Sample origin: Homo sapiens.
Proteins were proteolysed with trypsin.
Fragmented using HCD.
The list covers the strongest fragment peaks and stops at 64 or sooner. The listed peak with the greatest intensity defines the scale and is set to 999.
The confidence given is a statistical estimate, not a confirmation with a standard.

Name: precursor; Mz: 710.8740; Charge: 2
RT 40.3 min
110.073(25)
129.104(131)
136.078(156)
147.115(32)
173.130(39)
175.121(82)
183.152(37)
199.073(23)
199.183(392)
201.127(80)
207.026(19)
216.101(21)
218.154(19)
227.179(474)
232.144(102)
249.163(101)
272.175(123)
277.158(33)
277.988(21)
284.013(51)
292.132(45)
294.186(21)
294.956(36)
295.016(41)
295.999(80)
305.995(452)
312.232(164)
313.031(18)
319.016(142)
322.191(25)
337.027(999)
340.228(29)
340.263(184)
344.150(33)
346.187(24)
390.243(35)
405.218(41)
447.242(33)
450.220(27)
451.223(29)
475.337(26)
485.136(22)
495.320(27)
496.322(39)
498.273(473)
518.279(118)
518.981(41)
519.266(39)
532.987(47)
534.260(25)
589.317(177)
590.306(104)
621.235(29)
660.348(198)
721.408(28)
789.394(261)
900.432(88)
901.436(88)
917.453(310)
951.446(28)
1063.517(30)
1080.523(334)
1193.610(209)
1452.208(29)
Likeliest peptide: LILYQEAAATNGR via the M+1 peak
Probability: 0.90
Calculated monoisotopic mass: 1418.7518 Da
Share of listed intensity explained: 49%
Bond coverage: 11 of 12
Observed mass: 1419.733 Da (M+1 peak)
Peaks accounted for:
ion	m/z
y1	175.121
y2	232.144
y3	346.187
y4	447.242
y5	518.279
y6	589.317
y7	660.348
y8	789.394
y9	917.453
y10	1080.523
y11	1193.610
b2	227.179
b3	340.263
y9-NH3	900.432
y9-H2O 2+	450.220
a2	199.183
internal TN	216.101
internal LY-CO	249.163
internal LY	277.158
internal YQ	292.132
internal ILY	390.243
internal LYQ	405.218
internal LYQE	534.260
imm. Y	136.078
y9-NH3 isotope	901.436